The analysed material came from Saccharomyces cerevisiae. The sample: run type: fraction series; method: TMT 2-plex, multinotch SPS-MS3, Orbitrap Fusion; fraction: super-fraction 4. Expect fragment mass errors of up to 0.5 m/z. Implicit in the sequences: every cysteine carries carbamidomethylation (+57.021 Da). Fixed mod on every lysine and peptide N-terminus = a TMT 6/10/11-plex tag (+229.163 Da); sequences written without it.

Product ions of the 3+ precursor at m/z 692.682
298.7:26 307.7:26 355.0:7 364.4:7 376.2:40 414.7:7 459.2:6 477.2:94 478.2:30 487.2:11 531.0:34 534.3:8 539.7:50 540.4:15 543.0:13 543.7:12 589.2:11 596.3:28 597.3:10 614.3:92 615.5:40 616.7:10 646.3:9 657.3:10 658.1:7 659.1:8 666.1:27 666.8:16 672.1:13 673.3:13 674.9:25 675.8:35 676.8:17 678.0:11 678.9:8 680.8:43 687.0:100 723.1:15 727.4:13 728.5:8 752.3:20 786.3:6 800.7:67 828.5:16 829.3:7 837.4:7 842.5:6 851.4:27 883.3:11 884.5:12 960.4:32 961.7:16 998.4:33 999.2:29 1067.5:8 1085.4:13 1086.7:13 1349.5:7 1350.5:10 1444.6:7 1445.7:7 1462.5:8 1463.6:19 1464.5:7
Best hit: ACQYMDSYTIHTK
Estimated confidence: 99%
Competing matches: none in contention
PTMs: only the fixed ones; Matched intensity: 65%; Backbone bonds with an ion: 10 of 12; Source protein: rRNA biogenesis protein RRP5 (RRP5, Q05022); Protein positions: 1540-1552; Organism: Saccharomyces cerevisiae; Measured neutral mass: 2075.024 Da; Residues whose order the peaks leave open: A1-Q3
Peak labels: 307.7 y3++ | 364.4 y4++ | 376.2 y1+ | 414.7 y5++ | 459.2 y2-H2O+ | 477.2 y2+ | 478.2 y2+ iso1 | 487.2 y6-H2O++ | 531.0 y7-H2O++ | 534.3 b7-H2O++ | 539.7 y7++ | 543.7 b7++ | 589.2 b3+ | 596.3 y3-H2O+ | 614.3 y3+ | 615.5 y3+ iso1 | 675.8 b9++ | 687.0 precursor-H2O+++ | 727.4 y4+ | 728.5 y4+ iso1 | 752.3 b4+ | 800.7 b11++ | 828.5 y5+ | 851.4 b12++ | 883.3 b5+ | 998.4 b6+ | 1067.5 b7-H2O+ | 1085.4 b7+ | 1349.5 b9+ | 1444.6 b10-H2O+ | 1445.7 b10-H2O+ iso1 | 1462.5 b10+